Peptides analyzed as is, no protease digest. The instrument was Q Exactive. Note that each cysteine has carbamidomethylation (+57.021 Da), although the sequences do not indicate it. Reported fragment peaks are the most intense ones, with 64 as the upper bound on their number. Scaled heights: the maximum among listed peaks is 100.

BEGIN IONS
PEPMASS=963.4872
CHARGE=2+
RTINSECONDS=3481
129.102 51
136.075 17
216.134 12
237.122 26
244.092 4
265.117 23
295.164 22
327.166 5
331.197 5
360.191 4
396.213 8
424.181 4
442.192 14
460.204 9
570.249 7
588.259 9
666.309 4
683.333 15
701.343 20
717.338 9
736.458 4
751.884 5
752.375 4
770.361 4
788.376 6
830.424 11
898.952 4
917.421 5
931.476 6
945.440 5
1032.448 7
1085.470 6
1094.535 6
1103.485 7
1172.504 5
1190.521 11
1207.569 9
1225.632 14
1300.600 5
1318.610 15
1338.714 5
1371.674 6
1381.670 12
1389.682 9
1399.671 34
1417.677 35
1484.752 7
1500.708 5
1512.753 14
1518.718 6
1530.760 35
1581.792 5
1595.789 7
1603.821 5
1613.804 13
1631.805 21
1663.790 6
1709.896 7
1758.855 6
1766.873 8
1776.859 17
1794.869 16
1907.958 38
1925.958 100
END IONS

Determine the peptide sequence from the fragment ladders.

Since the precursor at m/z 963.4872 has charge 2+, its neutral mass is 1924.960 Da.

y ions, from the C-terminus, starting at water plus a proton (19.018):
y2 295.164: +276.146 = a gap consistent with L/I + Y
y3 396.213: +101.049 = T
y? 736.458: +340.245 = an unread stretch
y? 1225.632: +489.174 = an unread stretch
y? 1338.714: +113.082 = L/I
y? 1581.792: +243.078 = a gap consistent with D + Q, or E + N
y? 1709.896: +128.104 = K
End of the y ladder to MH+: 216.07 = a gap consistent with D + T, or E + S

b ions: N-terminus first, starting mass one proton (1.007):
b? 460.204: +459.197 = an unread stretch
b? 588.259: +128.055 = Q
b? 701.343: +113.084 = L/I
b? 788.376: +87.033 = S
b? 917.421: +129.045 = E
b? 1032.448: +115.027 = D
b? 1103.485: +71.037 = A
b? 1190.521: +87.036 = S
b? 1318.610: +128.089 = K
b? 1417.677: +99.067 = V
b? 1530.760: +113.083 = L/I
b? 1631.805: +101.045 = T
b? 1794.869: +163.064 = Y
End of the b ladder to MH+ - H2O: 113.09 = L/I

From b 460.204, y 1581.792 and the neutral mass: 115.02 = D

The steps fix <gap 216.07>KDQLSEDASKVLTYL, where a mass stands for residues that they leave open. Read L as L or I.

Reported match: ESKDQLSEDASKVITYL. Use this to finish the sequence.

216.07: ES, 216.075 by calculation
The peptide's calculated mass is 1924.963 Da.

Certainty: 0.99
Interpreted peaks: 136.075: immonium Y | 216.134: int(SK) | 237.122: int(TY-CO) | 244.092: int(DQ) | 265.117: int(TY) | 295.164: y(2) | 327.166: b(3)-H2O | 396.213: y(3) | 442.192: b(4)-H2O | 460.204: b(4) | 570.249: b(5)-H2O | 588.259: b(5) | 683.333: b(6)-H2O | 701.343: b(6) | 736.458: y(6) | 770.361: b(7)-H2O | 788.376: b(7) | 917.421: b(8) | 1032.448: b(9) | 1085.470: b(10)-H2O | 1103.485: b(10) | 1172.504: b(11)-H2O | 1190.521: b(11) | 1225.632: y(11) | 1300.600: b(12)-H2O | 1318.610: b(12) | 1338.714: y(12) | 1389.682: a(13) | 1399.671: b(13)-H2O | 1417.677: b(13) | 1512.753: b(14)-H2O | 1530.760: b(14) | 1581.792: y(14) | 1603.821: a(15) | 1613.804: b(15)-H2O | 1631.805: b(15) | 1709.896: y(15) | 1766.873: a(16) | 1776.859: b(16)-H2O | 1794.869: b(16) | 1925.958: precursor